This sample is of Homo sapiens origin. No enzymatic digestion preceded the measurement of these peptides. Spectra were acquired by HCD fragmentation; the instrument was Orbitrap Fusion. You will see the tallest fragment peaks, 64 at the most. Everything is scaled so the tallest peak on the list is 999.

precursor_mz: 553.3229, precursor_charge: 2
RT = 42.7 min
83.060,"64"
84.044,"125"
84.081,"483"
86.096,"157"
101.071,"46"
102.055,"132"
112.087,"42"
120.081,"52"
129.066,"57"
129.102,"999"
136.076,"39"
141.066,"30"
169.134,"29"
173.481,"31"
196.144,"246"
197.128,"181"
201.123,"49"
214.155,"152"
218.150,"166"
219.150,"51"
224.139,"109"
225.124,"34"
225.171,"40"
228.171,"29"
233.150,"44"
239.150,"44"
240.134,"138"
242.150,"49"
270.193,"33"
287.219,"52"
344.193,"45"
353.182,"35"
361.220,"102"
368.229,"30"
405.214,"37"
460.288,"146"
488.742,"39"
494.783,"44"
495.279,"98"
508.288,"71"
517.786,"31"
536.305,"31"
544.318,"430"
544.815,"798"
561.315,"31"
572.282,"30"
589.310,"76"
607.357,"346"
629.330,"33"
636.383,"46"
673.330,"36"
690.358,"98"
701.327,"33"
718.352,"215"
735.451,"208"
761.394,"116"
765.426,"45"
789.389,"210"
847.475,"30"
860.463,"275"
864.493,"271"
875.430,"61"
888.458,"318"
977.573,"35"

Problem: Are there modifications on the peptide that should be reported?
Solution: None.

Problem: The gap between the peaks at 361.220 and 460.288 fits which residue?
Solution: The distance between the peaks is 99.068, which fits the residue mass of valine (V), 99.068.

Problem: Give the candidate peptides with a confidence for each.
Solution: QLEKFVRSV (very strong, 99%)

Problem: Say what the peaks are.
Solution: imm. E-H2O at 84.044 | imm. K-NH3 at 84.081 | imm. L/I at 86.096 | a1 at 101.071 | imm. E at 102.055 | imm. R-NH3 at 112.087 | imm. F at 120.081 | a2 at 214.155 | b2-H2O at 224.139 | b2-NH3 at 225.124 | b2 at 242.150 | y3-NH3 at 344.193 | b3-H2O at 353.182 | y3 at 361.220 | y6++ at 368.229 | internal EKF at 405.214 | y4 at 460.288 | b8++ at 494.783 | prec-H2O++ at 544.318 | y5 at 607.357 | b5-NH3 at 629.330 | y6 at 735.451 | y7-NH3 at 847.475 | y7 at 864.493 | y8 at 977.573

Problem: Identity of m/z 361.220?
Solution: Ion: y3. m/z: 361.220. Corresponds to the last 3 residues (RSV), charge 1+.

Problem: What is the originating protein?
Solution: Delta(24)-sterol reductase (DHCR24, Q15392), residues 456 to 464.

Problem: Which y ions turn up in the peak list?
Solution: y3, y4, y5, y6, y7 and y8.

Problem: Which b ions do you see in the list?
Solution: b2 and b8.